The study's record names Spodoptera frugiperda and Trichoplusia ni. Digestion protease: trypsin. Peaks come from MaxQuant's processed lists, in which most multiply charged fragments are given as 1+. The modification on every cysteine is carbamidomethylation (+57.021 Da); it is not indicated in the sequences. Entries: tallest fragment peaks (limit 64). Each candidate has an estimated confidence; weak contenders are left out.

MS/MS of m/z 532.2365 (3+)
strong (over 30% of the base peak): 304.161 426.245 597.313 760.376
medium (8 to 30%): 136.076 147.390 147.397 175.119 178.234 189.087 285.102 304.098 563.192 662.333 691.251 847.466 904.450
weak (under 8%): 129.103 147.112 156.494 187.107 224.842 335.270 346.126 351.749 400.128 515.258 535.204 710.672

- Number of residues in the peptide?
  Number of residues: 12.

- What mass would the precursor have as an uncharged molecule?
  The expression (m/z − 1.00728) × 3 evaluates to 1593.688 Da.

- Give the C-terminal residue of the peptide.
  K = lysine.

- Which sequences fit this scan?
  M(ox)HDYQIEYTNHK
Match confidence: confident
Other contenders: -

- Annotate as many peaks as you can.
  [(129.103, "y_1-H2O"), (136.076, "Y immonium"), (147.112, "y_1"), (285.102, "b_2"), (346.126, "b_5++"), (400.128, "b_3"), (563.192, "b_4"), (662.333, "y_5"), (691.251, "b_5"), (904.450, "y_7")]

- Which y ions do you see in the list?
  y1, y5 and y7.

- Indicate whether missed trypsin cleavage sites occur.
  The peptide contains none.

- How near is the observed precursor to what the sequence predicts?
  With a calculated m/z of 532.2367, the error comes to -0.3 ppm.

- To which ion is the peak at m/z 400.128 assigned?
  m/z 400.128 is assigned as b_3, that is, the first 3 residues (MHD), charge 1+.